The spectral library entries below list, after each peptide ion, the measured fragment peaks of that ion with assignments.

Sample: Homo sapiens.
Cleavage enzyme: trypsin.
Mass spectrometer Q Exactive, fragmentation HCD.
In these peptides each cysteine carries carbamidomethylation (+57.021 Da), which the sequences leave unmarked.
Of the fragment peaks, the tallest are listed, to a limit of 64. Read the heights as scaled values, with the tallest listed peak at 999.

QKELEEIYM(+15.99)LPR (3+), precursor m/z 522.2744
101.071 100 a1
102.055 254 Imm-E
110.072 153
120.081 89 b2-H2O^2
123.117 202
129.066 69
129.102 246
130.050 77
130.065 215
136.076 999 Imm-Y
147.113 109
149.045 79
159.092 123
167.055 276
169.052 73
171.149 70
175.119 219 y1
197.127 137
202.107 191
204.134 74
215.139 100
216.123 316
219.115 87
230.081 130
239.150 86 b2-H2O
240.133 144 b2-NH3
241.081 78
255.145 199 y2-NH3
272.172 347 y2
284.683 170
299.062 395
301.059 440
316.181 69 y5-CH4SO^2
346.975 105
348.181 96 y5^2
351.165 116
361.026 82
369.178 109 b3-NH3
372.171 105
385.256 379 y3
391.743 101
414.259 75
417.034 91
418.994 70
450.284 87
450.617 92
459.258 262
468.292 353 y4-CH4SO
480.206 142
482.262 124 b4-NH3
485.285 85
532.291 346 y4
556.289 112
610.316 79 b5-H2O
611.308 85 b5-NH3
631.357 581 y5-CH4SO
695.354 477 y5
699.402 77
739.360 198 b6-H2O
744.440 111 y6-CH4SO
757.371 87 b6
808.436 70 y6
820.456 86
845.458 80
Estimated confidence: 99%

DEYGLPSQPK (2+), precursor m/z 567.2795
101.071 174 Imm-Q
102.055 119 Imm-E
110.072 145
119.050 30
120.081 179
129.066 34
129.103 347 y1-H2O
130.086 78 y1-NH3
136.076 904 Imm-Y
143.118 71
147.113 165 y1
157.097 67 internal-PS-CO
157.133 107
166.086 69
167.081 33 internal-PS-H2O
175.119 136
180.102 29
181.061 202
183.149 29
185.092 29 internal-PS
185.129 130
186.124 35
197.129 98
199.071 117
200.139 30
204.134 28
215.139 163
216.098 34 internal-SQ
217.082 744 a2
221.092 133 internal-YG
225.122 27
226.119 29 internal-QP
226.155 110 y2-H2O
233.165 104
241.083 39
244.166 373 y2
245.077 641 b2
261.159 76
275.104 30
295.140 227 internal-PSQ-H2O
313.151 290 internal-PSQ
354.211 38 y3-H2O
355.198 105 y3-NH3
362.133 27
378.129 180
390.131 30 b3-H2O
408.141 36 b3
459.255 29 y4
465.163 139 b4
483.258 37
522.312 67
526.076 27
556.309 999 y5
621.380 117
669.380 61
723.390 102
726.418 308 y7
761.351 76
836.470 165
858.461 27
874.444 28
889.484 186 y8
893.492 117
949.556 31
Estimated confidence: 99%